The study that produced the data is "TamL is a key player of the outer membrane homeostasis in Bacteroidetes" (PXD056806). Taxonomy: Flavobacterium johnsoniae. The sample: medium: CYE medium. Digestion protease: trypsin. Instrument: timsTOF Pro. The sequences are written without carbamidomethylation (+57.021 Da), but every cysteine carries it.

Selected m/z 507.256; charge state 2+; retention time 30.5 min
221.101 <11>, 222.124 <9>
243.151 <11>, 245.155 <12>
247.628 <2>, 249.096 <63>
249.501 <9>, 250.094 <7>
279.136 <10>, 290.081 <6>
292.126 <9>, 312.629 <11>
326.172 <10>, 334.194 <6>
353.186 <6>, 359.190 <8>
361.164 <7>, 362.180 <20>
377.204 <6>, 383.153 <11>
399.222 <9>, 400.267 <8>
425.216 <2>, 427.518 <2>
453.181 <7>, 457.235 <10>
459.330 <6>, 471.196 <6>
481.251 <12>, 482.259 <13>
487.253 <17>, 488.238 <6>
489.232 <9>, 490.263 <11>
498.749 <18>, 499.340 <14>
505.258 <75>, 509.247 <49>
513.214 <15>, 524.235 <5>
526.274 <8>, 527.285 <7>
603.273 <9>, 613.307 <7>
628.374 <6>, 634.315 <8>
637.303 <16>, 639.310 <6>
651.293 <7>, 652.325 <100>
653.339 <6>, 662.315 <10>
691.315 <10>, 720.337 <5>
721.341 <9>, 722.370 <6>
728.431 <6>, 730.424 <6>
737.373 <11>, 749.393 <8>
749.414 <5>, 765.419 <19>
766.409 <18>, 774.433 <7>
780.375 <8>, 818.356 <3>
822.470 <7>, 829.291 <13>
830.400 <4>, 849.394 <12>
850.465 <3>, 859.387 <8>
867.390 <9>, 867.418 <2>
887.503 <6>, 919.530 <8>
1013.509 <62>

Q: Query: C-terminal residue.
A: That is lysine (K).

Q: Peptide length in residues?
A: 8 amino acid residues.

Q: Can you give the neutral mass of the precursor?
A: 1012.497 Da. Working: subtract the proton mass 1.00728 from the m/z, then multiply by 2.

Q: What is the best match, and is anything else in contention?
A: [Gln->pyro-Glu]-QHLFQTEK
Confidence: very high

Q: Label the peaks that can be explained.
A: 221.101 = a2 | 249.096 = b2 | 359.190 = y3-H2O | 361.164 = b6-NH3^2+ | 362.180 = b3 | 377.204 = y3 | 481.251 = a4 | 487.253 = y4-H2O | 488.238 = y4-NH3 | 490.263 = internal-LFQT | 505.258 = y4 | 509.247 = b4 | 526.274 = internal-HLFQ | 634.315 = y5-H2O | 637.303 = b5 | 652.325 = y5 | 720.337 = b6-H2O | 867.390 = b7